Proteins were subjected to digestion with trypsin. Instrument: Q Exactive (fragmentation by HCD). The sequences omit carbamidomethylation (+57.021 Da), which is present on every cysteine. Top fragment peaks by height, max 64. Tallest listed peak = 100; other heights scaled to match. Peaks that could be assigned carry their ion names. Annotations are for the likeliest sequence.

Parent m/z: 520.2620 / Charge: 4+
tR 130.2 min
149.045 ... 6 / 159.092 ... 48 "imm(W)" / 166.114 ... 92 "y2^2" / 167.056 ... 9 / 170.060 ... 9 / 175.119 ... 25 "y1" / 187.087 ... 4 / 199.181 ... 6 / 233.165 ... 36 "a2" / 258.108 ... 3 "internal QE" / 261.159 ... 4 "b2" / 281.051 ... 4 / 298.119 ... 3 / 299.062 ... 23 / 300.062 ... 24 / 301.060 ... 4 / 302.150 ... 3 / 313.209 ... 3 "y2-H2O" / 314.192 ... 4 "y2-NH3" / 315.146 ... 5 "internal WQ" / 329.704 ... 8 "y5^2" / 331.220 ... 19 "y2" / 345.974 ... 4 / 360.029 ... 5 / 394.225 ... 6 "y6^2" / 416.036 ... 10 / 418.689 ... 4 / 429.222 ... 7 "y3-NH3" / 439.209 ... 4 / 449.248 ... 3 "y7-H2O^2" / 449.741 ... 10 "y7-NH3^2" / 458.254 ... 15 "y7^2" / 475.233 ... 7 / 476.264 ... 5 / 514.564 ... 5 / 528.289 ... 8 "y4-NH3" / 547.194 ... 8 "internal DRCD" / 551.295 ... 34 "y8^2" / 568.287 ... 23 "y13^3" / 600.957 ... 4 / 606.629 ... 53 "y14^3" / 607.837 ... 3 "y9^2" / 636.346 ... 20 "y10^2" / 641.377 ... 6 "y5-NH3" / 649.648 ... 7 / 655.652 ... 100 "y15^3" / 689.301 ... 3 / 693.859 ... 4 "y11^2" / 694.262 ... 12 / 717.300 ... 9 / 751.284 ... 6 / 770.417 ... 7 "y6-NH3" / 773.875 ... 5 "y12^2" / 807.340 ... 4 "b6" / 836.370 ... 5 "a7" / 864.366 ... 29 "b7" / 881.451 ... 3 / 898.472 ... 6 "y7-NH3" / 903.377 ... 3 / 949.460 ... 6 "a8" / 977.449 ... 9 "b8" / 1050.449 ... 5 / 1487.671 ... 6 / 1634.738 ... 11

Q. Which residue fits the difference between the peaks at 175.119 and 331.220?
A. Gap of 156.101 observed, consistent with residue mass 156.101 for arginine (R).

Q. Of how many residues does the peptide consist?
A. Number of residues: 16.

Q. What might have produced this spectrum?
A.
1) LFDRCDGLWQELVDRR: near certain, 99%

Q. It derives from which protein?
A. Pentacotripeptide-repeat region of PRORP domain-containing protein (LtaPh_2904451, A0A640KL19, Leishmania tarentolae), residues 282 to 297.

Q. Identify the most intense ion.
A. m/z 655.652 is assigned as y15^3, that is, the last 15 residues (FDRCDGLWQELVDRR), charge 3+.

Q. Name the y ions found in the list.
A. y1, y2, y5, y6, y7, y8, y9, y10, y11, y12, y13, y14 and y15.

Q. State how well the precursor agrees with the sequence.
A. The calculated m/z is 520.2614, so the error is +1.2 ppm.